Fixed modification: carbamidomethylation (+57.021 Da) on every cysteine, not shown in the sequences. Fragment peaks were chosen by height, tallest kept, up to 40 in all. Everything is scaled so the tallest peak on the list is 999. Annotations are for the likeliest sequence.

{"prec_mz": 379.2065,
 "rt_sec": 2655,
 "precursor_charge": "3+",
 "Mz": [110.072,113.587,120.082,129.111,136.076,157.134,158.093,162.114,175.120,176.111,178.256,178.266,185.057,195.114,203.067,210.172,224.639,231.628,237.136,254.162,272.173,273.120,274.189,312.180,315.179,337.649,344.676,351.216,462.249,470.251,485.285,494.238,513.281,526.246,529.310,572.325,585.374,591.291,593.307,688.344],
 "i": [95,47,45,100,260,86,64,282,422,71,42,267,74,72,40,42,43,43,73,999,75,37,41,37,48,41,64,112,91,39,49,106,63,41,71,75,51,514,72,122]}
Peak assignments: 175.120 [y1] | 494.238 [y4] | 591.291 [y5] | 688.344 [y6] | 344.676 [y6 2+] | 254.162 [b2] | 351.216 [b3] | 176.111 [b3 2+] | 224.639 [b4 2+] | 158.093 [y1-NH3] | 273.120 [y2-NH3] | 237.136 [b2-NH3] | 195.114 [PP internal] | 593.307 [PPPPGF internal] | 120.082 [F immonium]
Candidates:
1. RPPPPPGFDR, firm
Chemical formula: C52H78N16O13
Explained intensity: 57%
Protein: Antifreeze protein (NXC12_CH03046, A0AAN1EKN5)
Residues: 47-56
Organism: Rhizobium etli
Order not shown by the fragments: R1-P2, G7-D9

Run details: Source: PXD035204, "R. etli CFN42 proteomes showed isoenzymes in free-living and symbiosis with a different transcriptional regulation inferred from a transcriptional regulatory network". The sample analysed here came from Rhizobium etli CFN 42. Sample details: strain: CFN42; material: bacteroids from root nodules; setting: symbiosis with Phaseolus vulgaris; time: 18 days post-inoculation. Digestion: trypsin. Instrument = LTQ; fragmentation = HCD.